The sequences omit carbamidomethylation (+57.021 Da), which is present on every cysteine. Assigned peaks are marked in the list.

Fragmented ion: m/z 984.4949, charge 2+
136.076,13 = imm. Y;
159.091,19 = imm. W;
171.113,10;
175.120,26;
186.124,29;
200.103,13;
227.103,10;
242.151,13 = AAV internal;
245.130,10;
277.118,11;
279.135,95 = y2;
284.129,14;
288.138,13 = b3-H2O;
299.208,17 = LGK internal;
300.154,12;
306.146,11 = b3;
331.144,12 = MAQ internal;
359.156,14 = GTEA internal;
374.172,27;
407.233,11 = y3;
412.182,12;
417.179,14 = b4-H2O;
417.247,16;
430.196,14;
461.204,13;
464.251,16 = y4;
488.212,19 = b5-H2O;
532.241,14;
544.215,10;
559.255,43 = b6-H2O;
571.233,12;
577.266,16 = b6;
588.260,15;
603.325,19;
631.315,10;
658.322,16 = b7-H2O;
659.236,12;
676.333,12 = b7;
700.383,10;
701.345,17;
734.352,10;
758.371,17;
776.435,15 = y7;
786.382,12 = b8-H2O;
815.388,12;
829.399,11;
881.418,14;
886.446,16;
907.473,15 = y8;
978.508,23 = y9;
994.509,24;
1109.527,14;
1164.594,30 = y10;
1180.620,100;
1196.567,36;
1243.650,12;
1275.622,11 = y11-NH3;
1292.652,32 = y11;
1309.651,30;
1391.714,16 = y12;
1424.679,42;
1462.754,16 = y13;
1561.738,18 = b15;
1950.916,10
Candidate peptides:
1) FGTEAAVQWAMAQLGKPY | 90%
Calculated mass: 1966.9611 Da
Mass error: +7.2 ppm
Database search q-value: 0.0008
Protein's organism: Streptomyces rimosus
Neutral mass: 1966.975 Da
Peptide ends: one end was not made by the enzyme
Residues the ladder does not order: F1-T3, E4-A5, A12-L14, P17-Y18

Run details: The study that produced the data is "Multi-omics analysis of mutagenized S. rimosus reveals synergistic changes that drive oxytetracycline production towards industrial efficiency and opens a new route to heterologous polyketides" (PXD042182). The origin of the sample is Streptomyces rimosus subsp. rimosus. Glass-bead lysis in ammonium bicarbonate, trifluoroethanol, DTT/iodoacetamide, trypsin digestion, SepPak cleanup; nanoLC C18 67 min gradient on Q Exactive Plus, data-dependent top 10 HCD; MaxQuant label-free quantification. Sample details: material: cells. Protease: trypsin. Note that fragments of known charge are reported as if singly charged.